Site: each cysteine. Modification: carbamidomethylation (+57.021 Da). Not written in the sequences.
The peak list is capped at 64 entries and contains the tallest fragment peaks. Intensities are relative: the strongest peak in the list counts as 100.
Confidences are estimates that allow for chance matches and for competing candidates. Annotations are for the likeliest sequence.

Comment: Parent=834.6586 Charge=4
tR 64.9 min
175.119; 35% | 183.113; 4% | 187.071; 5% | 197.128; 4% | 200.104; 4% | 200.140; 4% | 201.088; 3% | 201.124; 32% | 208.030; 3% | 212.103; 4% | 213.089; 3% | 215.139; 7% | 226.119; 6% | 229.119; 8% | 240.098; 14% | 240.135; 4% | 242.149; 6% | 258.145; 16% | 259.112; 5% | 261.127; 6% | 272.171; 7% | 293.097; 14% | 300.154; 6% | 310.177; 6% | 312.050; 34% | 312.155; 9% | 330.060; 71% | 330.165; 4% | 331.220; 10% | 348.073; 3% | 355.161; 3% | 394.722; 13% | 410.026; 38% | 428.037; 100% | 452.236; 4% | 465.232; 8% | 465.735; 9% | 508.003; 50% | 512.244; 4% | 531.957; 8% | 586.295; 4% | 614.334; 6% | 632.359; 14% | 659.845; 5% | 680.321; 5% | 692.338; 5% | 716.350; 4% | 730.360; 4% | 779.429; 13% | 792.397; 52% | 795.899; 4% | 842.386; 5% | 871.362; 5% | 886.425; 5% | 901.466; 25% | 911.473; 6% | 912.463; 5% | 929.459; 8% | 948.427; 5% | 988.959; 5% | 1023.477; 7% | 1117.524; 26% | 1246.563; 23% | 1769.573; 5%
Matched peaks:
175.119: y(1)
240.135: internal-VAS-H2O
258.145: internal-VAS
300.154: internal-GEL
312.155: internal-SEL-H2O
330.165: internal-SEL
331.220: y(2)
394.722: y(7)^2
452.236: y(8)^2
465.232: b(9)^2
465.735: b(9)^2+i
680.321: b(13)^2
792.397: b(8)
795.899: y(14)^2
901.466: a(9)
929.459: b(9)
1117.524: b(11)
1246.563: b(12)
Leading candidate: RGTSVFSGHMGELVASELCTVVDDGTIADRR
ID confidence: highly likely, 90%
PTMs: only the fixed ones; Calculated mass: 3334.6034 Da; Bonds covered: 10 of 30; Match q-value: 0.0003; Precursor neutral mass: 3334.605 Da; Order not fixed by the main ion series: R1-G8, M10-G11, V14-E17, L18-D23, G25-D29

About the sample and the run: Phosphopeptide enrichment by HAMMOC; proteomics LC-MS/MS processed with MaxQuant. Protease used: trypsin.